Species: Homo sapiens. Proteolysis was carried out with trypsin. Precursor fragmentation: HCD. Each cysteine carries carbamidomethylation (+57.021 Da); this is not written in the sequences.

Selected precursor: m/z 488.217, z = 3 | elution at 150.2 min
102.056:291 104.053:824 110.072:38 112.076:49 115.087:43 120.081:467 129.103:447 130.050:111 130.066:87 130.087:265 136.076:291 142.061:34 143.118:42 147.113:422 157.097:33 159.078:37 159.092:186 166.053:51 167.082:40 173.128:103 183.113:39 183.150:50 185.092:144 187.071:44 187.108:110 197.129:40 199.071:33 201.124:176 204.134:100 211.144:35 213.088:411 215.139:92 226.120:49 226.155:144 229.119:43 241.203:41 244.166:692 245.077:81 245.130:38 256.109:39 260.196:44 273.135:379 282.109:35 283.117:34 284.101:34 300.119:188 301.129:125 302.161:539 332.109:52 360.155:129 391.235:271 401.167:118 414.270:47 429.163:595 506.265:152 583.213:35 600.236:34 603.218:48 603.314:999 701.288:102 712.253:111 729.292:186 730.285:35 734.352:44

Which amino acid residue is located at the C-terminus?
K, that is, lysine.

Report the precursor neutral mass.
Subtract 1.00728 from the m/z and multiply the result by 3: 1461.629 Da.

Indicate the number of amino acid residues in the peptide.
The peptide is 12 residues long.

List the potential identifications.
  NWPSDEMPDFPK, 0.99

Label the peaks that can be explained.
102.056 -> immonium E; 104.053 -> immonium M; 120.081 -> immonium F; 129.103 -> y_1-H2O; 130.087 -> y_1-NH3; 147.113 -> y_1; 157.097 -> int(PS-CO); 159.092 -> immonium W; 167.082 -> int(PS-H2O); 185.092 -> int(PS); 213.088 -> int(PD); 226.155 -> y_2-H2O; 244.166 -> y_2; 245.077 -> int(DE); 245.130 -> int(FP); 273.135 -> a_2; 282.109 -> int(PSD-H2O); 283.117 -> b_2-H2O; 284.101 -> b_2-NH3; 300.119 -> int(PSD); 301.129 -> b_2; 302.161 -> y_5^2+; 332.109 -> int(SDE); 360.155 -> int(PDF); 391.235 -> y_3; 429.163 -> int(PSDE); 506.265 -> y_4; 583.213 -> b_5-NH3; 600.236 -> b_5; 603.314 -> y_5; 701.288 -> a_6; 712.253 -> b_6-NH3; 729.292 -> b_6; 734.352 -> y_6

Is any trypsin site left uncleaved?
No missed cleavages.

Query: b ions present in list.
b2, b5 and b6.

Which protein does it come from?
Rho GTPase-activating protein 1 (ARHGAP1, Q07960), residues 32 to 43.

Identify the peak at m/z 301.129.
The annotation at m/z 301.129 is b_2, which stands for the first 2 residues (NW), charge 1+.